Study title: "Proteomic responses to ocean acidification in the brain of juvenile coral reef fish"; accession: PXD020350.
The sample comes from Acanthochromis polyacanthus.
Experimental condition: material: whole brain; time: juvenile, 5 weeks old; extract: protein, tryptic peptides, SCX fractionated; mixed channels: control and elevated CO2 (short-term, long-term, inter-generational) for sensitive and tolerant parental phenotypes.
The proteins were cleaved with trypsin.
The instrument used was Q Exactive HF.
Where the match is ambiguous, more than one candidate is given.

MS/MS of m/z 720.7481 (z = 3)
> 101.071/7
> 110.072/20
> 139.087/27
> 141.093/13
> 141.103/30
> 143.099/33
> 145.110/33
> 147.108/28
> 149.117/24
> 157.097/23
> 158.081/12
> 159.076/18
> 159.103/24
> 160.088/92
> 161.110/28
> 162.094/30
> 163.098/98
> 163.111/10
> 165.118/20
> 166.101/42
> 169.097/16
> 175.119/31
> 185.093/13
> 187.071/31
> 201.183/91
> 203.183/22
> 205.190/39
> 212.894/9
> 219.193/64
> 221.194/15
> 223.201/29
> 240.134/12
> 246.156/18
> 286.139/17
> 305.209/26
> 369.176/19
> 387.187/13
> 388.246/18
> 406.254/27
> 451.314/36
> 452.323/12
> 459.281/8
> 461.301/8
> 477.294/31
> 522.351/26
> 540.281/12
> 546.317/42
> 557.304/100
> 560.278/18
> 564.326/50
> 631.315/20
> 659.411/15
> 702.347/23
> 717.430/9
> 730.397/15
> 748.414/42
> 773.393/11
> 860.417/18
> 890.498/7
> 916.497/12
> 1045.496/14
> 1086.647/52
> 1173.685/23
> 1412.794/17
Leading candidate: (itraq8)-TASPSPAASPK(itraq8)PPSTR
Match confidence: 99%
Monoisotopic mass: 2159.2160 Da
Precursor mass error: +3.0 ppm
Intensity explained: 31%
Backbone bonds with an ion: 9 of 15
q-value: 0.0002
Neutral mass: 2159.222 Da
Explained peaks: y1 (175.12), int PAA (240.13), int PST (286.14), whole tag (305.21), int SPSP (369.18), b1 (406.25), b2-H2O (459.28), b2 (477.29), y5-NH3 (540.28), b3-H2O (546.32), y5 (557.30), b3 (564.33), b5-H2O (730.40), b5 (748.41), b13-H2O 2+ (890.50), b7 (916.50), y7 (1086.65), y8 (1173.69), y11 (1412.79)
Likely also present: (itraq8)-LRPGSNVSGQSAAAGGAEAR (3+, m/z 720.72): y2 (246.16), y6 (560.28), y7 (631.32), y8 (702.35), y10 (860.42), y12 (1045.50)